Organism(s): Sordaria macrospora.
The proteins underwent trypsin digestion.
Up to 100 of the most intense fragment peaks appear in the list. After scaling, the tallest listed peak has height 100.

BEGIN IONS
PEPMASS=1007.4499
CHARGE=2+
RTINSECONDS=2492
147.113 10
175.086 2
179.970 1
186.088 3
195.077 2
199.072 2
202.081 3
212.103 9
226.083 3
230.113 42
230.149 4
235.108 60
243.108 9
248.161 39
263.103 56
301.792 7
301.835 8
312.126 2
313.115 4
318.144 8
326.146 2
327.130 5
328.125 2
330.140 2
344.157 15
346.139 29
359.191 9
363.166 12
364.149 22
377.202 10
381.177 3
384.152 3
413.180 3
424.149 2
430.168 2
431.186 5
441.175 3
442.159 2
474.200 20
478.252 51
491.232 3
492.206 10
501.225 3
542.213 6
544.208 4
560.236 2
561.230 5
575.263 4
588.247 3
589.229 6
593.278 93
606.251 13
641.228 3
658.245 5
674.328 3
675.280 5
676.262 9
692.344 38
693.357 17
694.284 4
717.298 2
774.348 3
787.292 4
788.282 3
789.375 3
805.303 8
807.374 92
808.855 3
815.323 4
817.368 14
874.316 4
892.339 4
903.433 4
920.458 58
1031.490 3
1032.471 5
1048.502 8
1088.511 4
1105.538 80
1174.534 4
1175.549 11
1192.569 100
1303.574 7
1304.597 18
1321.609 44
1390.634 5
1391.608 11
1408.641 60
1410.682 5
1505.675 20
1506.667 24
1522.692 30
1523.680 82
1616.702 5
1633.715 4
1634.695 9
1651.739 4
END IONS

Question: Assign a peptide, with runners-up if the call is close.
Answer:
1. DFTQNSESGQLDVDTETK: 99%

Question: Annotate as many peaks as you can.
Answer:
* 147.113 = y1
* 248.161 = y2
* 377.202 = y3
* 478.252 = y4
* 593.278 = y5
* 692.344 = y6
* 807.374 = y7
* 920.458 = y8
* 1105.538 = y10
* 1192.569 = y11
* 1321.609 = y12
* 1408.641 = y13
* 1522.692 = y14
* 263.103 = b2
* 364.149 = b3
* 492.206 = b4
* 606.251 = b5
* 230.149 = y2-18
* 359.191 = y3-18
* 575.263 = y5-18
* 674.328 = y6-18
* 903.433 = y8-17
* 1031.490 = y9-17
* 1088.511 = y10-17
* 1175.549 = y11-17
* 1304.597 = y12-17
* 1390.634 = y13-18
* 1391.608 = y13-17
* 1505.675 = y14-17
* 1633.715 = y15-17
* 817.368 = y15-17^2+
* 346.139 = b3-18
* 474.200 = b4-18
* 588.247 = b5-18
* 589.229 = b5-17
* 675.280 = b6-18
* 676.262 = b6-17
* 805.303 = b7-17
* 892.339 = b8-17
* 235.108 = a2
* 186.088 = internal GQ
* 202.081 = internal NS
* 212.103 = internal TQ-18
* 230.113 = internal TQ
* 243.108 = internal QN
* 326.146 = internal TQN-18
* 330.140 = internal QNS
* 344.157 = internal TQN
* 431.186 = internal TQNS
* 1506.667 = y14-17 isotope

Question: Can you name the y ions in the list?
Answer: y1, y2, y3, y4, y5, y6, y7, y8, y10, y11, y12, y13 and y14.

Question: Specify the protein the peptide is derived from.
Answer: 40S ribosomal protein S17 (SMACR_07374, A0A8S8ZJZ2), residues 92 to 109.